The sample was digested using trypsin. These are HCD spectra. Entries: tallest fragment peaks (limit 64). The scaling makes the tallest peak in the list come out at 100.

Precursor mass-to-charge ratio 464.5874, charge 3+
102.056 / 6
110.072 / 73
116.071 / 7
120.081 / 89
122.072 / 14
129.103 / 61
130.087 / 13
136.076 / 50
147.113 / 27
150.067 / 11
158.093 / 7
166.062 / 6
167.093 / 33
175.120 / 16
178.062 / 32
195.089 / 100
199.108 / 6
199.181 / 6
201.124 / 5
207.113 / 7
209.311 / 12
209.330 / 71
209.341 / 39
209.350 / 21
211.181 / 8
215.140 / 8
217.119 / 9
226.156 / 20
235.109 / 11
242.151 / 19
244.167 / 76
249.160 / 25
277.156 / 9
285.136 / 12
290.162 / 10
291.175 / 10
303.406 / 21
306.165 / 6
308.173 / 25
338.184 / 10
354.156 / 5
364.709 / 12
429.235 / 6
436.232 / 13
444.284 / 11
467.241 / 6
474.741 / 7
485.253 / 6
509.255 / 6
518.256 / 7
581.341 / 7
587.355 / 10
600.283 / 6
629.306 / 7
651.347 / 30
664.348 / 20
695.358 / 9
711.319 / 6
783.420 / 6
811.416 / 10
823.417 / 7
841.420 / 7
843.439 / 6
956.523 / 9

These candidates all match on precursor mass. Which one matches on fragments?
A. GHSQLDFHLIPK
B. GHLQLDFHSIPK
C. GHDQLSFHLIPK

B.

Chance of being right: 99%
Fragment matches: 147.113 -> y1 | 244.167 -> y2 | 444.284 -> y4 | 581.341 -> y5 | 291.175 -> y5++ | 364.709 -> y6++ | 843.439 -> y7 | 956.523 -> y8 | 195.089 -> b2 | 308.173 -> b3 | 436.232 -> b4 | 664.348 -> b6 | 811.416 -> b7 | 474.741 -> b8++ | 518.256 -> b9++ | 129.103 -> y1-H2O | 130.087 -> y1-NH3 | 226.156 -> y2-H2O | 290.162 -> b3-H2O | 509.255 -> b9-H2O++ | 167.093 -> a2 | 783.420 -> a7 | 201.124 -> internal-SI | 242.151 -> internal-LQ | 285.136 -> internal-FH | 338.184 -> internal-HSI | 485.253 -> internal-FHSI | 110.072 -> imm H | 120.081 -> imm F